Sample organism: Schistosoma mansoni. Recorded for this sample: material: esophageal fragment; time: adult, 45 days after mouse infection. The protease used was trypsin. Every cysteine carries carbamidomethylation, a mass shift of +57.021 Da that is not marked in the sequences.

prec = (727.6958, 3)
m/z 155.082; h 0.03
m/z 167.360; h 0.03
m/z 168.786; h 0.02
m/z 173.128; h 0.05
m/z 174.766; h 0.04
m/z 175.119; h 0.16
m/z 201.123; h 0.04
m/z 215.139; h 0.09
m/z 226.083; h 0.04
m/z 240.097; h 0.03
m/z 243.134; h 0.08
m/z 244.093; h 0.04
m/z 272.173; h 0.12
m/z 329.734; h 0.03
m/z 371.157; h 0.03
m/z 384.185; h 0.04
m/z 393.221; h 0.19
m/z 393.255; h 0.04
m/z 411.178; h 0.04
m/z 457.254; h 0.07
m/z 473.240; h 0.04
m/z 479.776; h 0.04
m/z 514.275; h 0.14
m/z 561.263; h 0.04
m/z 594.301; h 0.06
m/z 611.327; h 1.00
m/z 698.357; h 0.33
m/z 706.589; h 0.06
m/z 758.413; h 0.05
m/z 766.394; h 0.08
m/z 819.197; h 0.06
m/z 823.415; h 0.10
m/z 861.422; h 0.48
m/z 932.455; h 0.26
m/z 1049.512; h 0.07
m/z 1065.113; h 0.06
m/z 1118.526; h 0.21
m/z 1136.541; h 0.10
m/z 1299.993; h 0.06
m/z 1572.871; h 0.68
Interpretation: LELCHLGPESIAYSPGPANR 99%
Mods: only the fixed ones | Formula: C95H149N27O30S | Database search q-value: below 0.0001 | Protein's organism: Schistosoma mansoni | Observed mass: 2180.066 Da
Peak labels: 155.082 GP internal, 173.128 SI-CO internal, 175.119 y1, 201.123 SI internal, 215.139 a2, 243.134 b2, 371.157 GPES internal, 457.254 y4, 514.275 y5, 594.301 y6-NH3, 611.327 y6, 698.357 y7, 766.394 b6, 823.415 b7, 861.422 y8, 932.455 y9, 1049.512 b9, 1118.526 b10-H2O, 1136.541 b10